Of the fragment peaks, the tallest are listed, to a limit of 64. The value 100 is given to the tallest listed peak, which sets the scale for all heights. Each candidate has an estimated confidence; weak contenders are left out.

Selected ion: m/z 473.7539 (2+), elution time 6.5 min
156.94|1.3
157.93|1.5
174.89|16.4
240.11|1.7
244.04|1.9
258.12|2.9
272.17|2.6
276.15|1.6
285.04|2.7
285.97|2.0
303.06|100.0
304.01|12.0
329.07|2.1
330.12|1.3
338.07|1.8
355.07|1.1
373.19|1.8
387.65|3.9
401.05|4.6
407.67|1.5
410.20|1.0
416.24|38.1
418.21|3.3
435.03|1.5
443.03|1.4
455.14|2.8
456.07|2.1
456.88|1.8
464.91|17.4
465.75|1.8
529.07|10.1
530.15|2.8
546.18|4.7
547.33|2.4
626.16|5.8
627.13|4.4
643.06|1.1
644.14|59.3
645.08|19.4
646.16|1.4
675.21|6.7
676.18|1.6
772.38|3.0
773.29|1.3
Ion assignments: 174.89 y1, 303.06 y2, 418.21 y3, 546.18 y4, 675.21 y5, 387.65 y6 2+, 416.24 y7 2+, 272.17 b3, 529.07 b5, 644.14 b6, 772.38 b7, 285.04 y2-H2O, 329.07 y5-H2O 2+, 626.16 b6-H2O, 464.91 precursor-H2O 2+, 530.15 b5 M+1, 645.08 b6 M+1, 676.18 y5 M+1, 773.29 b7 M+1
Likeliest peptide: DGVEKDKR
Reliability: 99%
Modifications: none; Elemental formula: C38H67N13O15; Calculated mass: 945.4880 Da; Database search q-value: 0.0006; Order taken from the database: none

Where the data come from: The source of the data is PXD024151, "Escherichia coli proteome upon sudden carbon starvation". The sample originates from Escherichia coli. Cells lysed in urea/SDS with bead beating, reduced, alkylated, S-trap trypsin digestion, C18 desalting; nano reversed-phase C18 LC, 150 min gradient, LTQ Orbitrap Elite data-dependent top-20 CID. Recorded for this sample: material: cells. Digested with trypsin. MS/MS on LTQ Orbitrap Elite, fragmentation by CID. Expect fragment mass errors of up to 0.5 m/z.